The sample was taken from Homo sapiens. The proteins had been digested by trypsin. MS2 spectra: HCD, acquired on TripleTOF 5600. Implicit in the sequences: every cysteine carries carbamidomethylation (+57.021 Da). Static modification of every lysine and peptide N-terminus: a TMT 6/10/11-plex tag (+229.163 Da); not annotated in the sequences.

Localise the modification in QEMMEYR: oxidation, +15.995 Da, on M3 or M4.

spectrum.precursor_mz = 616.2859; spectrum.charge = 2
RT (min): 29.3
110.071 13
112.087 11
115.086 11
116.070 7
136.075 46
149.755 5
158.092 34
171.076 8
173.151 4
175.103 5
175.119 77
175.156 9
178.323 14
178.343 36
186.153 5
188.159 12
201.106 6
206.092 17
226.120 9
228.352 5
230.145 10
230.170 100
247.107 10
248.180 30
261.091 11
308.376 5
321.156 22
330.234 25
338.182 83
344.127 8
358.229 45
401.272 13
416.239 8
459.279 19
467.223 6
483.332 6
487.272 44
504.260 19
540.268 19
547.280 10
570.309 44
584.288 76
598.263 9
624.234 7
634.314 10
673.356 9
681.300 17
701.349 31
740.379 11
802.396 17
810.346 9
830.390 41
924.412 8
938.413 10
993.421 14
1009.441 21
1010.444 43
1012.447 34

y4 at 598.263 and b3 at 634.314 can be explained by M3 but not by M4. The modification is on M3: QEM[+15.9949]MEYR.

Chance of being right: 95%
Identified fragments: [(175.12, "y1"), (338.18, "y2"), (467.22, "y3"), (598.26, "y4"), (358.23, "b1"), (487.27, "b2"), (634.31, "b3"), (158.09, "y1-NH3"), (321.16, "y2-NH3"), (681.30, "y5-CH4SO"), (810.35, "y6-CH4SO"), (570.31, "b3-CH4SO"), (701.35, "b4-CH4SO"), (830.39, "b5-CH4SO"), (330.23, "a1"), (459.28, "a2"), (584.29, "p-CH4SO²⁺"), (112.09, "imm. R-NH3"), (136.08, "imm. Y"), (230.17, "tag ion")]